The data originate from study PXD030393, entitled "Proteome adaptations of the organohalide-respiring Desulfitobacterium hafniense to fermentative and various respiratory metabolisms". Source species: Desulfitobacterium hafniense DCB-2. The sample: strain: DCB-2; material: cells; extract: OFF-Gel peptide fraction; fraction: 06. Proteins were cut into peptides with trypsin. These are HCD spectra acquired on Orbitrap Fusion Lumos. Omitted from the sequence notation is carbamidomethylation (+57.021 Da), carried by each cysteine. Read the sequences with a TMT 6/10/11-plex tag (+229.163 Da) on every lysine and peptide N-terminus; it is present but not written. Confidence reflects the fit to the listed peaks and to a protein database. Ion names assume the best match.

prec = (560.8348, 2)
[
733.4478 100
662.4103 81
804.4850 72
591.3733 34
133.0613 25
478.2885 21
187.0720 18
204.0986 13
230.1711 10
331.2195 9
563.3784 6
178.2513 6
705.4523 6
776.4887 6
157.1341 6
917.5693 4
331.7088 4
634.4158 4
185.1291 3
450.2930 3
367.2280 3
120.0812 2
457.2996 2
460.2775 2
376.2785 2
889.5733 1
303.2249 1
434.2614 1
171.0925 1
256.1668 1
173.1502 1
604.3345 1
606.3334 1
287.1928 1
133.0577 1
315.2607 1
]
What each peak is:
mz,ion
733.4478,b5
662.4103,b4
804.4850,b6
591.3733,b3
133.0613,y1
478.2885,b2
187.0720,y2-NH3
204.0986,y2
230.1711,tag ion
331.2195,b1
563.3784,a3
705.4523,a5
776.4887,a6
157.1341,internal-LA-CO
917.5693,b7
634.4158,a4
185.1291,internal-LA
450.2930,a2
120.0812,imm F
460.2775,b2-H2O
889.5733,a7
303.2249,a1
256.1668,internal-LAA
Peptide call: TFLAAAIAN
P(correct): 0.99
Chemical formula: C49[13C]4H86N11[15N]O14 | Matched intensity: 94% | Protein match: IstB domain protein ATP-binding protein (Dhaf_2785, B8FX90) | Residues: 139-147 | Species: Desulfitobacterium hafniense | Precursor neutral mass: 1119.655 Da | Specificity: one end was not made by the enzyme | Stretches of unproven order: none